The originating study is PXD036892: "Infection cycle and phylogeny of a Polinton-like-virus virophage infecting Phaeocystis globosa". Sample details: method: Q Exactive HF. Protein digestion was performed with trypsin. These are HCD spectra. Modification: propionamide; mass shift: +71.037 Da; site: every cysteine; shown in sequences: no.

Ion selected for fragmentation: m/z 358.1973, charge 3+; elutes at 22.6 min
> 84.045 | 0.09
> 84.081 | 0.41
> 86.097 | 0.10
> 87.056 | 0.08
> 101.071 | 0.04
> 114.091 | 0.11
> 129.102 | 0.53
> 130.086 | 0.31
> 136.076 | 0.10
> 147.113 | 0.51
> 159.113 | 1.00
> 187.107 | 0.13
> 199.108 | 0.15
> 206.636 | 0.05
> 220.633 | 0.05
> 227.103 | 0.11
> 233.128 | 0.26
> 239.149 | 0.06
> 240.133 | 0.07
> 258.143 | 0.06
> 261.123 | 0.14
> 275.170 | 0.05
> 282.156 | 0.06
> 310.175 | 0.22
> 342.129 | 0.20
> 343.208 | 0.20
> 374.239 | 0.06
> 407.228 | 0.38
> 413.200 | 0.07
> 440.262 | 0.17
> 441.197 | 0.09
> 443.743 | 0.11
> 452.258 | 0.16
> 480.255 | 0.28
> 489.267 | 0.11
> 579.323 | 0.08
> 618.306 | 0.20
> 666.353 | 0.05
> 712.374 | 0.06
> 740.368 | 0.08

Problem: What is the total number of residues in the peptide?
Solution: It contains 9 residues.

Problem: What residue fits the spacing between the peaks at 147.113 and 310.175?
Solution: Observed difference: 163.062. Matching residue: tyrosine (Y). Residue mass: 163.063.

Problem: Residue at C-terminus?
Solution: The residue is lysine (K).

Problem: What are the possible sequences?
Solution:
  SVRPPEPYK	high

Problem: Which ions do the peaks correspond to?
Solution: a2 at 159.113; y1-H2O at 129.102; y1 at 147.113; immonium K-NH3 at 84.081; y3 at 407.228; y1-NH3 at 130.086; int. RPPE at 480.255; int. PY-CO at 233.128; y2 at 310.175; b3 at 343.208; b4 at 440.262; int. PE-CO at 199.108; int. PY at 261.123; b2 at 187.107; int. PE at 227.103; y7^2 at 443.743; immonium Y at 136.076; immonium E-H2O at 84.045; y6-H2O at 712.374; b6 at 666.353; b4^2 at 220.633

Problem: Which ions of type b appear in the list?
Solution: b2, b3, b4 and b6.

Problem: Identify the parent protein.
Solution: Ribosomal protein L6 (rpl6, G9FI75, Phaeocystis antarctica), residues 152 to 160 (other genes whose proteins hold it: 1).

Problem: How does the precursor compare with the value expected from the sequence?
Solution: Expected m/z 358.1977; deviation -1.1 ppm.